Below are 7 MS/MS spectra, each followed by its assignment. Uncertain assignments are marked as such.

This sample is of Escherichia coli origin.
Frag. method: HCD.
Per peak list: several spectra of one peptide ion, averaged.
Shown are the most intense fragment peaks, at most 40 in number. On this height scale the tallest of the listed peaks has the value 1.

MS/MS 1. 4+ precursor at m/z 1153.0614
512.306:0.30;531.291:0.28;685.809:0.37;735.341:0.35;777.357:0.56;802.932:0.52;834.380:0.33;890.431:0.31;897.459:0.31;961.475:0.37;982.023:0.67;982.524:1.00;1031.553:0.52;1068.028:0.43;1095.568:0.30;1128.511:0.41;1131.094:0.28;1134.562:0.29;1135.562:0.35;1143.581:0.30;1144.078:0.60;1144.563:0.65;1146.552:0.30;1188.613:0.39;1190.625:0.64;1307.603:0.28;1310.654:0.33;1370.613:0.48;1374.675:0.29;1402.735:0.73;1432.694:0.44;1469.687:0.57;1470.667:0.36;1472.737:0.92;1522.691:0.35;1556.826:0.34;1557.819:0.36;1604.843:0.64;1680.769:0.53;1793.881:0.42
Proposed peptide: EVC(+57.02)EVVHQFGGQVYLDGANMN(+0.98)AQVGITSPGFIGADVSHLNLHK
Est. probability: 0.70
Next best: EVC(+57.02)EVVHQFGGQVYLDGAN(+0.98)MNAQVGITSPGFIGADVSHLNLHK, probability 0.20
Assigned peaks, assuming the first: b12^2 at 685.809; b13^2 at 735.341; y15^2 at 802.932; y19^2 at 982.023; y19^2 iso1 at 982.524; y20^2 at 1031.553; y21^2 at 1095.568; b9 at 1128.511; y22^2 at 1131.094; y23^2 at 1188.613; y11 at 1190.625; b12 at 1370.613; y28^2 at 1432.694; b13 at 1469.687; b13 iso1 at 1470.667; y15 at 1604.843

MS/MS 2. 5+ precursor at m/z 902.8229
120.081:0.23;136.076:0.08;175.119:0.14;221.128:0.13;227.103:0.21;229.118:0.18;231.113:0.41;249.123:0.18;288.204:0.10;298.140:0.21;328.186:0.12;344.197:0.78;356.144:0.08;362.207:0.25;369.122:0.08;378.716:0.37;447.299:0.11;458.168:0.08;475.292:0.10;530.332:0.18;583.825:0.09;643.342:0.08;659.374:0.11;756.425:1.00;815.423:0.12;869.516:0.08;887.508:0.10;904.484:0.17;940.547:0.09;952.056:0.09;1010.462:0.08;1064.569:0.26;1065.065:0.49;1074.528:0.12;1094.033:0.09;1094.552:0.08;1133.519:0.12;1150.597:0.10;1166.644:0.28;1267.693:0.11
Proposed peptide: FTLLPTC(+57.02)C(+57.02)LGNC(+57.02)DKGPN(+0.98)MMIDEDTHAHLTPEAIPELLER
Est. probability: 0.45
Next best: FTLLPTC(+57.02)C(+57.02)LGN(+0.98)C(+57.02)DKGPNMMIDEDTHAHLTPEAIPELLER, probability 0.45
Assigned peaks, assuming the first: immonium F at 120.081; y1 at 175.119; a2 at 221.128; int(PE) at 227.103; int(ID) at 229.118; b2-H2O at 231.113; b2 at 249.123; int(PEA) at 298.140; b3-H2O at 344.197; b3 at 362.207; y6^2 at 378.716; a4 at 447.299; b4 at 475.292; y4 at 530.332; y10^2 at 583.825; y5 at 659.374; y6 at 756.425; y7 at 869.516; y8 at 940.547; y10 at 1166.644; y11 at 1267.693

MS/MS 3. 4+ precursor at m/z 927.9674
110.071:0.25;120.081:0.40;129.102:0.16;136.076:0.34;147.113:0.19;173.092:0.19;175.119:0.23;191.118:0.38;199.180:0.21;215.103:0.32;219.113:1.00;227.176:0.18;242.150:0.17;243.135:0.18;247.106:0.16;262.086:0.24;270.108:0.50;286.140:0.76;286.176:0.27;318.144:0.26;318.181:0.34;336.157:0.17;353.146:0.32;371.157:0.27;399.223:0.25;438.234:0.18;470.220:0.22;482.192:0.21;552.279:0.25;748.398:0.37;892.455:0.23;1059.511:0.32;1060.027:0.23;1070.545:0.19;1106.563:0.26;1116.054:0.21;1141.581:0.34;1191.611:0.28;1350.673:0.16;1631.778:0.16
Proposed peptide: FAVYTALLEPGDTVLGMN(+0.98)LAHGGHLTHGSPVNFSGK
Est. probability: 0.90
Chemical formula: C167H254N44O50S | Bond coverage: 7 of 35 | Stretches of unproven order: F1-A2, Y4-H27, G28-S29, P30-V31, F33-G35
Assigned peaks: immonium H at 110.071; immonium F at 120.081; y1-H2O at 129.102; immonium Y at 136.076; y1 at 147.113; a2 at 191.118; b2 at 219.113; int(PGD) at 270.108; int(TAL) at 286.176; int(YTA-H2O) at 318.144; b3 at 318.181; int(YTA) at 336.157; int(PGDT) at 371.157; y4 at 438.234; int(PGDTV) at 470.220; y5 at 552.279; y7 at 748.398; y9 at 892.455

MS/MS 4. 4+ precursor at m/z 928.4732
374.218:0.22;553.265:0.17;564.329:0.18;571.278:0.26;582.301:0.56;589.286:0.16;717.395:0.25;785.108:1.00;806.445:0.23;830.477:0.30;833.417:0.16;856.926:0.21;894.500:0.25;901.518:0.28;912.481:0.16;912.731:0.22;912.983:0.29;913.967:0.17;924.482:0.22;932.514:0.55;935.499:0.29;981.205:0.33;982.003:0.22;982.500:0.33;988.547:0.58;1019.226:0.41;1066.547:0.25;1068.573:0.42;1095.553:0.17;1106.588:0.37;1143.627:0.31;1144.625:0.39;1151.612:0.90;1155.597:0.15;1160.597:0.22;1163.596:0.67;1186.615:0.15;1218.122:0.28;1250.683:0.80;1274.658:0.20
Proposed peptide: FVLSNGHGSM(+15.99)LIYSLLHLTGYDLPMEELKNFR
Est. probability: 0.90
Chemical formula: C169H260N42O48S2 | Bond coverage: 10 of 31 | Stretches of unproven order: F1-V2, L3-L16, H17-L18, T19-Y21, E27-L28, K29-R32
Assigned peaks: int(M(+15.99)LI) at 374.218; y4 at 564.329; b11-H2O^2 at 571.278; y9^2 at 582.301; y6 at 806.445; y14^2 at 856.926; prec-CH4SO^4 at 912.481; prec-CH4SO^4 iso1 at 912.731; prec-CH4SO^4 iso2 at 912.983; y7 at 935.499; y16^2 at 982.003; y16^2 iso1 at 982.500; y8 at 1066.547; b11-CH4SO at 1095.553; b21-H2O^2 at 1151.612; y30^3 at 1155.597; b21^2 at 1160.597; y9 at 1163.596; b22^2 at 1218.122; b23^2 at 1274.658

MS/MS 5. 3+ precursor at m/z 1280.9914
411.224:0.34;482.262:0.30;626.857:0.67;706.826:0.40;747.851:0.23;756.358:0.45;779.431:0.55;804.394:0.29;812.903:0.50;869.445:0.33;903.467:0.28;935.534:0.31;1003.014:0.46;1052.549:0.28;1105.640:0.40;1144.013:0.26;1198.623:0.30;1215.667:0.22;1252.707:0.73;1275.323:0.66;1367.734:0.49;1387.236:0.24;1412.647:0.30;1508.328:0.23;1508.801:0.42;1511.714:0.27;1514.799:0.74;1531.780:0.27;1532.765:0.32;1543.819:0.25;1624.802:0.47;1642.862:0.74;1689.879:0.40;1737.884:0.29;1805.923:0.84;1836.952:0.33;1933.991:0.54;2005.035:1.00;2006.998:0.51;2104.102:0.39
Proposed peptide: FTNTSGFANKTQDVLLVAQYQFDFGLRPSIAYTK
Est. probability: 0.99
Chemical formula: C177H266N44O52 | Bond coverage: 18 of 33 | Stretches of unproven order: F1-F7, A8-K10, T11-D13, G25-L26, P28-I30, Y32-K34
Assigned peaks: y3 at 411.224; y4 at 482.262; y11^2 at 626.857; b13^2 at 706.826; b14-NH3^2 at 747.851; b14^2 at 756.358; y7 at 779.431; b15-NH3^2 at 804.394; b15^2 at 812.903; b16^2 at 869.445; y15^2 at 903.467; y8 at 935.534; y17^2 at 1003.014; y18^2 at 1052.549; y10 at 1105.640; y11 at 1252.707; prec-NH3^3 at 1275.323; y12 at 1367.734; y24^2 at 1387.236; b13 at 1412.647; b14 at 1511.714; y13 at 1514.799; b27^2 at 1531.780; y27^2 at 1543.819; b15 at 1624.802; y14 at 1642.862; b16 at 1737.884; y15 at 1805.923; b17 at 1836.952; y16 at 1933.991; y17 at 2005.035; y18 at 2104.102

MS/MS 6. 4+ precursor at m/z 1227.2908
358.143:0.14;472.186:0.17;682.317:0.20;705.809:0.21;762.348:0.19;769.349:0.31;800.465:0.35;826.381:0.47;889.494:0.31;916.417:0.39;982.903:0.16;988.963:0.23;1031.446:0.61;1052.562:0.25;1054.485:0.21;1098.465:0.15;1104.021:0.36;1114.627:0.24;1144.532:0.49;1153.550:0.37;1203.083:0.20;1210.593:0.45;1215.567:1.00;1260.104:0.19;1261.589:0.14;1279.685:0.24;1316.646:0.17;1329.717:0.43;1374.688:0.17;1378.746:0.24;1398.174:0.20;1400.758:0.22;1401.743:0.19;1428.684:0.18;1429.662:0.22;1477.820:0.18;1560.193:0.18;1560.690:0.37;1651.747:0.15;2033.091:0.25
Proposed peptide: FQTTEYPTYKHDTSDYGFSYGAGLQFN(+0.98)PMEN(+0.98)VALDFSYEQSR
Est. probability: 0.60
Assigned peaks: int(PME) at 358.143; y5 at 682.317; y6 at 769.349; y7 at 916.417; y8 at 1031.446; y9 at 1144.532; y10 at 1215.567; y12 at 1429.662; b27^2 at 1560.690

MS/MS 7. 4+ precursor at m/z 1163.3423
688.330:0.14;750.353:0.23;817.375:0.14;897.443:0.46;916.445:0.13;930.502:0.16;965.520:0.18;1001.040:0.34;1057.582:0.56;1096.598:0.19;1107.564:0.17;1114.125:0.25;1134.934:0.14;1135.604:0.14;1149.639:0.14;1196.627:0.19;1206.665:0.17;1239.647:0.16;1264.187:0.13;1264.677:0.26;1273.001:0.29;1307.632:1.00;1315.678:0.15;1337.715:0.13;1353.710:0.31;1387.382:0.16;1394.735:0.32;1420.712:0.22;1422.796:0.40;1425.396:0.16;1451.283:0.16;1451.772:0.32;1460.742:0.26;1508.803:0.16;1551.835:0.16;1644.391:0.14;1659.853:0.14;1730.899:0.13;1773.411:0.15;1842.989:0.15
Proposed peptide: FTGAN(+0.98)TLEVEGEN(+0.98)GKTVINFDNAIIAAGSRPIQLPFIPHEDPR
Est. probability: 0.35
Next best: FTGANTLEVEGEN(+0.98)GKTVIN(+0.98)FDNAIIAAGSRPIQLPFIPHEDPR, probability 0.30; FTGAN(+0.98)TLEVEGENGKTVIN(+0.98)FDNAIIAAGSRPIQLPFIPHEDPR, probability 0.15
Assigned peaks, assuming the first: b7-H2O at 688.330; y6 at 750.353; b8-H2O at 817.375; b9-H2O at 916.445; y17^2 at 965.520; y18^2 at 1001.040; y19^2 at 1057.582; y9 at 1107.564; y20^2 at 1114.125; y21^2 at 1149.639; y33^3 at 1196.627; y22^2 at 1206.665; y34^3 at 1239.647; y23^2 at 1264.187; y23^2 iso1 at 1264.677; y36^3 at 1315.678; y24^2 at 1337.715; y25^2 at 1394.735; y39^3 at 1425.396; y26^2 at 1451.283; y26^2 iso1 at 1451.772